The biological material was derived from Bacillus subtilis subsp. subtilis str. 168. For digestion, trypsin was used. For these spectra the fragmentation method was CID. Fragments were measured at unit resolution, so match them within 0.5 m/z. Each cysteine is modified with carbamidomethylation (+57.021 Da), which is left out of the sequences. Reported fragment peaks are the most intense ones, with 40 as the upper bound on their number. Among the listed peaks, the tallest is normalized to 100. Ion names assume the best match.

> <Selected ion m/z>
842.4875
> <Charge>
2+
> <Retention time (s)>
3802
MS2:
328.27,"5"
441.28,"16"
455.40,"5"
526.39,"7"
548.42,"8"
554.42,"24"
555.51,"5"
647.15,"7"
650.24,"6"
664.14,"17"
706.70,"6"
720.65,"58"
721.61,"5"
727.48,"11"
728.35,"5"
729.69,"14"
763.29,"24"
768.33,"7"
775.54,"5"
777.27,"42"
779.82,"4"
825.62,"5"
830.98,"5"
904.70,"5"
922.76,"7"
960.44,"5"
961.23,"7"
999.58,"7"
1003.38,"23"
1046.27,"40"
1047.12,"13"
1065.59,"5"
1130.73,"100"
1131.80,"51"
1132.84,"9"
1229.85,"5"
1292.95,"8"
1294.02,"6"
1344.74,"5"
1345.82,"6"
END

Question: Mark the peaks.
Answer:
- y4, 548.42
- y6 +NL, 775.54
- y7 +E, 904.70
- y9 +PE, 1130.73
- y10 +V, 1229.85
- y11 +D, 1344.74
- y12++ +I, 729.69
- b4, 455.40
- b5 +V, 554.42
- b11, 1292.95
- y11-H2O++, 664.14
- a5, 526.39
- b12++ or y12-H2O++, 720.65
- b13++ or y13-H2O++, 777.27
- b5 M+1, 555.51
- y9 M+1, 1131.80
- b11 M+1, 1294.02

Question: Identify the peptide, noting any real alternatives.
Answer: LIIDVPEENLRFIL (99%)

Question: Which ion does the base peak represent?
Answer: The peak at m/z 1130.73 comes from y9, that is, the last 9 residues (PEENLRFIL), charge 1+.

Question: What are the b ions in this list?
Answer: b4, b5 and b11.

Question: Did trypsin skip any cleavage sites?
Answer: 1: after R11.

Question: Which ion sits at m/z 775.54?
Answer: m/z 775.54 represents y6, namely the last 6 residues (NLRFIL), charge 1+.